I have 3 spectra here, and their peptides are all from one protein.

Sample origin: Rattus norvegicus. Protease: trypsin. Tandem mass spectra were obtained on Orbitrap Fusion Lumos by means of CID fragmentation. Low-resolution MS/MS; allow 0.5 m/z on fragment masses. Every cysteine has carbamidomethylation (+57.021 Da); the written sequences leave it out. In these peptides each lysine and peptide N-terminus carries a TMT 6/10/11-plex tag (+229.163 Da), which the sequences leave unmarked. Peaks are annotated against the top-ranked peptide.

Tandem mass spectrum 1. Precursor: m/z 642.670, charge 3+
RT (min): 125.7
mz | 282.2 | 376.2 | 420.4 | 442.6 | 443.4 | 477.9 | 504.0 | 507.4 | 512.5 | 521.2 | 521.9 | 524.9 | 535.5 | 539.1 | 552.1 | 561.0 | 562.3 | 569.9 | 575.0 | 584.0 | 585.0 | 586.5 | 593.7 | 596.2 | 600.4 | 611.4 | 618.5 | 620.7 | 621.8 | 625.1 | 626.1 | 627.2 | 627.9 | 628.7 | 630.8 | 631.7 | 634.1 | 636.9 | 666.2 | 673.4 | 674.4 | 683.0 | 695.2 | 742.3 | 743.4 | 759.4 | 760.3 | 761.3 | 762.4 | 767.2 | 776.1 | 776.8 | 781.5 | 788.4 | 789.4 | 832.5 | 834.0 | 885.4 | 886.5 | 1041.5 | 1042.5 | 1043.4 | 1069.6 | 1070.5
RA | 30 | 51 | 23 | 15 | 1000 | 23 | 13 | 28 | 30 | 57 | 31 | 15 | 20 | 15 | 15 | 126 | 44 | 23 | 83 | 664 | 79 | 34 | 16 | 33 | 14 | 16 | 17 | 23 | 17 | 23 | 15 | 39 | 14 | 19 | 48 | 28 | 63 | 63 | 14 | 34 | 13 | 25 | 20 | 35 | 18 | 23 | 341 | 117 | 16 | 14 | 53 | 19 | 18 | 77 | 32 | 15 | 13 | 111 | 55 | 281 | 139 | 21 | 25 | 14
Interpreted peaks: y1+ +K at 376.2; y2+ +W at 562.3; y4+ +PE at 788.4; y5+ +P at 885.4; y5++ at 443.4; y7+ +PS at 1069.6; y7++ at 535.5; y8++ +P at 584.0; y9++ +S at 627.2; b5+ at 760.3; b8+ +PPS at 1041.5; b8++ at 521.2; b9++ +P at 569.9; y8-H2O++ at 575.0; b5-H2O+ at 742.3; b9-H2O++ at 561.0; b5-H2O+ M+1 at 743.4; b5+ M+1 at 761.3; y4+ M+1 at 789.4; y5+ M+1 at 886.5; b8+ M+1 at 1042.5; y7+ M+1 at 1070.5
Assignment: EGQESPPSPPEWK
Confidence: near certain
Runners-up: none close

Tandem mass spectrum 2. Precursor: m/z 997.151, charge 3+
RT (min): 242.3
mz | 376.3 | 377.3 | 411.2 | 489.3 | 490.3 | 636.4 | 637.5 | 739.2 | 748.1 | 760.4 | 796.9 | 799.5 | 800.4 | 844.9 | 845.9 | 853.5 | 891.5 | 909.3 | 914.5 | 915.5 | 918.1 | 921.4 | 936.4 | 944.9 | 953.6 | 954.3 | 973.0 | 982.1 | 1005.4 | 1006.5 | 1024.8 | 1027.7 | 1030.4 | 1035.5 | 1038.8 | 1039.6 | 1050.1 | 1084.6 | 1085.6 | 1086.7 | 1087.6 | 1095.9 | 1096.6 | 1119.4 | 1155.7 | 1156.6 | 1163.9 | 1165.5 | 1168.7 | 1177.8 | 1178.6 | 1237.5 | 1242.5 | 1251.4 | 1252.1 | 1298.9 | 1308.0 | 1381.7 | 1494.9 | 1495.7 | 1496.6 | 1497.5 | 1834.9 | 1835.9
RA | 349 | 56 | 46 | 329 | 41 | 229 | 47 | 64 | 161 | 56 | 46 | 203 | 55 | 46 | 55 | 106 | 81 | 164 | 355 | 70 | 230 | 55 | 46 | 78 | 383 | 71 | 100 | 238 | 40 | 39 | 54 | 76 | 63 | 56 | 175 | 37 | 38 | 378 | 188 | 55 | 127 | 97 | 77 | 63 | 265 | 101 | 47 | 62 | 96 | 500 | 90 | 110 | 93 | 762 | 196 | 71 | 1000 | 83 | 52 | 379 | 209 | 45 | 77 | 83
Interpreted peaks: y1+ +K at 376.3; y2+ +I at 489.3; y3+ +F at 636.4; y4+ +Y at 799.5; y5+ +D at 914.5; y6+ +L at 1027.7; y7+ +G at 1084.6; y8+ +A at 1155.7; y11+ +PLE at 1494.9; y11++ at 748.1; y16++ at 1050.1; b5+ at 760.4; b6+ +M at 891.5; b7+ +N at 1005.4; b8+ +C at 1165.5; b10+ +DT at 1381.7; b11+ +N at 1495.7; b12++ +P at 796.9; b13++ +L at 853.5; b14+ +E at 1834.9; b14++ at 918.1; b15++ +A at 953.6; b16++ +G at 982.1; b17++ +L at 1038.8; b18++ +D at 1095.9; b19++ +Y at 1177.8; b20++ +F at 1251.4; b21++ +I at 1308.0; b16-H2O++ at 973.0; b19-H2O++ at 1168.7; y1+ M+1 at 377.3; y2+ M+1 at 490.3; y3+ M+1 at 637.5; y4+ M+1 at 800.4; y5+ M+1 at 915.5; y7+ M+1 at 1085.6; y8+ M+1 at 1156.6; b11+ M+1 at 1496.6; b14+ M+1 at 1835.9
Assignment: AWGSEMNCDTNPLEAGLDYFIK
Confidence: near certain
Runners-up: none close

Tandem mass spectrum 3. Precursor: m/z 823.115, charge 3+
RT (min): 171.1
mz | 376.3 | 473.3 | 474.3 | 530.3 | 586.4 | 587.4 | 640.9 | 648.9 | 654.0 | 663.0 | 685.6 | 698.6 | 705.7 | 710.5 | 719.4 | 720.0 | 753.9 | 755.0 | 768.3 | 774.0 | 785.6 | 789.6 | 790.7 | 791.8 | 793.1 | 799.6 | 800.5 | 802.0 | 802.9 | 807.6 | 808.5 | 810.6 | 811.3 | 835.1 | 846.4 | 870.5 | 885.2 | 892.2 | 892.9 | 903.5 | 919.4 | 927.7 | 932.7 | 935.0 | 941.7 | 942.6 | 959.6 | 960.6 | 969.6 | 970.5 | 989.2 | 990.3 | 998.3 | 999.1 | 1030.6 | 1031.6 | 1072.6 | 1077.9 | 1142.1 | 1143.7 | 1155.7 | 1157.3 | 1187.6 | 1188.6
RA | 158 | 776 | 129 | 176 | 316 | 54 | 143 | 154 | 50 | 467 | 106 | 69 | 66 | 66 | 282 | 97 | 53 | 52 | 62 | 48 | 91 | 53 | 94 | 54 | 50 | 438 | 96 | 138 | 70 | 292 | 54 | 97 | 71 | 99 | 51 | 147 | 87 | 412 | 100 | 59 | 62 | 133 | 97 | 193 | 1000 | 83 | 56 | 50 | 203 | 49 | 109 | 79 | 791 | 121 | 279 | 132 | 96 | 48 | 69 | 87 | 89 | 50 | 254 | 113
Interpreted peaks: y1+ +K at 376.3; y2+ +P at 473.3; y3+ +I at 586.4; y4+ +V at 685.6; y6+ +AN at 870.5; y7+ +C at 1030.6; y8+ +L at 1143.7; y9++ +H at 640.9; y10++ +D at 698.6; y15++ at 969.6; b3+ +GQD at 530.3; b6+ +STQ at 846.4; b7+ +L at 959.6; b8+ +L at 1072.6; b9+ +D at 1187.6; b10++ +H at 663.0; b11++ +L at 719.4; b13++ +CA at 835.1; b14++ +N at 892.2; b15++ +V at 941.7; b16++ +I at 998.3; b10-H2O++ at 654.0; b11-H2O++ at 710.5; b15-H2O++ at 932.7; b16-H2O++ at 989.2; y5+ or b12++ at 799.6; y2+ M+1 at 474.3; y3+ M+1 at 587.4; y7+ M+1 at 1031.6; b9+ M+1 at 1188.6
Assignment: GQDSTQLLDHLCANVIPK
Confidence: near certain
Runners-up: none close

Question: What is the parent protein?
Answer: Dimethylglycine dehydrogenase, mitochondrial (Dmgdh, Q63342).

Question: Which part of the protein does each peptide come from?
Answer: EGQESPPSPPEWK (28-40), GQDSTQLLDHLCANVIPK (537-554), AWGSEMNCDTNPLEAGLDYFIK (719-740).

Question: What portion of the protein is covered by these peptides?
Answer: Coverage = 53/857 residues = 6%.